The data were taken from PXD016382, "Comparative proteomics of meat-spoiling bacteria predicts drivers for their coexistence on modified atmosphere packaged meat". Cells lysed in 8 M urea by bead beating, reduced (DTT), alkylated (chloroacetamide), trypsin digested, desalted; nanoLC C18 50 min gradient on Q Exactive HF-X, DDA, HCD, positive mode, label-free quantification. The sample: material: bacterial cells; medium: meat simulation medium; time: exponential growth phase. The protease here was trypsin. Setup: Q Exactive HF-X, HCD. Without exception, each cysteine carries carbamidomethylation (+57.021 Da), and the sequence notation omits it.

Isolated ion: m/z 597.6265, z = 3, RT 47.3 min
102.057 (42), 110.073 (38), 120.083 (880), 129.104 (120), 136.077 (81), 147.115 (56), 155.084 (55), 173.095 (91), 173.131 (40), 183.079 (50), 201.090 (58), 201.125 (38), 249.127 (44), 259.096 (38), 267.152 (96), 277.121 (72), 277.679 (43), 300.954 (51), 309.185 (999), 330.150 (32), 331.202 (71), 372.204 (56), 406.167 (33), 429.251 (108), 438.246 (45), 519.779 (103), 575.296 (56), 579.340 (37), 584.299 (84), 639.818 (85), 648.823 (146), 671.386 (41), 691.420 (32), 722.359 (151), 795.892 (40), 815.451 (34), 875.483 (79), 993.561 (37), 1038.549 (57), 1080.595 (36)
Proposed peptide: EAFFEEYGFNKPNAK [secure, 99%]
Elemental formula: C84H115N19O25
Calculated monoisotopic mass: 1789.8312 Da
Share of listed intensity explained: 62%
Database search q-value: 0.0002
Precursor neutral mass: 1789.858 Da
Residues whose order the peaks leave open: E1-A2, G8-F9, N10-K11, P12-A14
Explained peaks: 120.083 immonium F, 722.359 y12 2+, 648.823 y11 2+, 129.104 y1-H2O, 429.251 y4, 519.779 y9 2+, 173.095 a2, 639.818 y11-H2O 2+, 584.299 y10 2+, 136.077 immonium Y, 875.483 y8, 277.121 FE internal, 201.090 b2, 1038.549 y9, 575.296 y10-H2O 2+, 147.115 y1, 183.079 b2-H2O, 438.246 y8 2+, 249.127 FE-CO internal, 102.057 a1, 671.386 y6, 795.892 y13 2+, 201.125 y2-NH3, 259.096 EE internal, 406.167 FEE internal, 330.150 b3-H2O